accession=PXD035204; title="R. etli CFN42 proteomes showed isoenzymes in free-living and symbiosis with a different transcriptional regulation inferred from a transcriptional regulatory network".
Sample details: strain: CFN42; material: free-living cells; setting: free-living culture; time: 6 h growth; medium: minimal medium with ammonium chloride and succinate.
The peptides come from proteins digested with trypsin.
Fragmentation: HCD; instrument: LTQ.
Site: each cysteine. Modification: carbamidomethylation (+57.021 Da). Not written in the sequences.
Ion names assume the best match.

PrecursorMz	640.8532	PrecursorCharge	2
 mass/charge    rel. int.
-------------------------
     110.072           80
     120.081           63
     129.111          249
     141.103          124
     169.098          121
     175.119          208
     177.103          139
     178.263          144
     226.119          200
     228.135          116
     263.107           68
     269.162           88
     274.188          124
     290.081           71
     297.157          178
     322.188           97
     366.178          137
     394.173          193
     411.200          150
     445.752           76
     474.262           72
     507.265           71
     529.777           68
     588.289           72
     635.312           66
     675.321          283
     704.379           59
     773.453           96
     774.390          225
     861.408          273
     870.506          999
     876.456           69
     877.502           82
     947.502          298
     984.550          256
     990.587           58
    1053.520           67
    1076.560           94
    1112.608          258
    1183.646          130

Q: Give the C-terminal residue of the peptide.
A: Arginine (R)

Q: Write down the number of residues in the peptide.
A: Length: 13 residues.

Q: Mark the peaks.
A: y8+ (870.506); y11+ (1112.608); y9+ (984.550); y1+ (175.119); b3+ (226.119); b5-NH3+ (394.173); b4+ (297.157); b5+ (411.200); y12+ (1183.646); a2+ (141.103); y2+ (274.188); b2+ (169.098); y7+ (773.453); a4+ (269.162)

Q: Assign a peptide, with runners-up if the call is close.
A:
1) PAGANPGTIVEVR - almost certain, 99%

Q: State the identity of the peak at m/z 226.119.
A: What appears at m/z 226.119 is b3+, namely the first 3 residues (PAG), charge 1+.

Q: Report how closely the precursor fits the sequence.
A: +2.7 ppm, based on a calculated m/z of 640.8515.

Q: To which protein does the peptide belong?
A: DNA mismatch repair protein MutL (mutL, Q2KBX7), residues 133 to 145.

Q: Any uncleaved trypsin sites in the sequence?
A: None.